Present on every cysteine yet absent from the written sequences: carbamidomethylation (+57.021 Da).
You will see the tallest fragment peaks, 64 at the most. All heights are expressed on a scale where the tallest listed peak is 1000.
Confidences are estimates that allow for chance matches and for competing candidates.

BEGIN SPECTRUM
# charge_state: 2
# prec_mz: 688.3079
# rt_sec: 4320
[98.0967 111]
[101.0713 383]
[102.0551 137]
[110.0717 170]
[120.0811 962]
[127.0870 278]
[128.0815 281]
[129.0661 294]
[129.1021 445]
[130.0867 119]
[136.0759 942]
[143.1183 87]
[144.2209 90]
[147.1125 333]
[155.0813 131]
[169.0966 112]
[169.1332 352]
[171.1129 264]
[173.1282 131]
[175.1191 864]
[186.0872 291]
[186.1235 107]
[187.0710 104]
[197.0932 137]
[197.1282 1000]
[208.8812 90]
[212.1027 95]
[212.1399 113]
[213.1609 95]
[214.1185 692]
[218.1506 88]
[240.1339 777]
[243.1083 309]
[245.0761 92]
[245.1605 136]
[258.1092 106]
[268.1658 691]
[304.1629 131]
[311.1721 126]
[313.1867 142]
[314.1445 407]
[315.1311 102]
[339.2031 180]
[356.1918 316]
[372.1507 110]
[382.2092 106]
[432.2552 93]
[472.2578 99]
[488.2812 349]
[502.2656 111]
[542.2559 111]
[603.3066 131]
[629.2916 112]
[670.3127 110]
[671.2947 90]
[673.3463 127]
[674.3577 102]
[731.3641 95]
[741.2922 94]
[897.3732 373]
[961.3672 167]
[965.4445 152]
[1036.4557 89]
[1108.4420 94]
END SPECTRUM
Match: [Delta:H(2)C(2)]-IGAFGYM[Oxidation]ECSAK - probable
Matched intensity: 38%
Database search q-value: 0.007
Order not fixed by the main ion series: I1-G2, M7-S10
Annotated peaks: imm(E) at 102.0551 | imm(F) at 120.0811 | y1-H2O at 129.1021 | y1-NH3 at 130.0867 | imm(Y) at 136.0759 | y1 at 147.1125 | a2 at 169.1332 | b2 at 197.1282 | y2 at 218.1506 | b3 at 268.1658 | b5 at 472.2578 | y6 at 741.2922 | y8-CH4SO at 897.3732 | y8 at 961.3672 | y9 at 1108.4420

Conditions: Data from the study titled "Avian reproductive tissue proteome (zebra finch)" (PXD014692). Organism of origin: Taeniopygia guttata. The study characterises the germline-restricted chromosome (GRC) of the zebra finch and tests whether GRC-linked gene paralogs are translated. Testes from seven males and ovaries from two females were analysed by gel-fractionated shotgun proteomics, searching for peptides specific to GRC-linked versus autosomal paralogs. Gonads dounced in RIPA buffer, 150 µg protein run on NuPAGE gel, 4 molecular-weight fractions per sample, in-gel trypsin digestion, StageTip desalting; EASY-nLC 1200 C18 215-min gradient, Q Exactive HF Top20 DDA, MaxQuant LFQ. Conditions of this sample: run type: fraction series; extract: RIPA buffer protein extract, SDS-PAGE in-gel tryptic digest. The protease used was trypsin. Peptides were fragmented with HCD.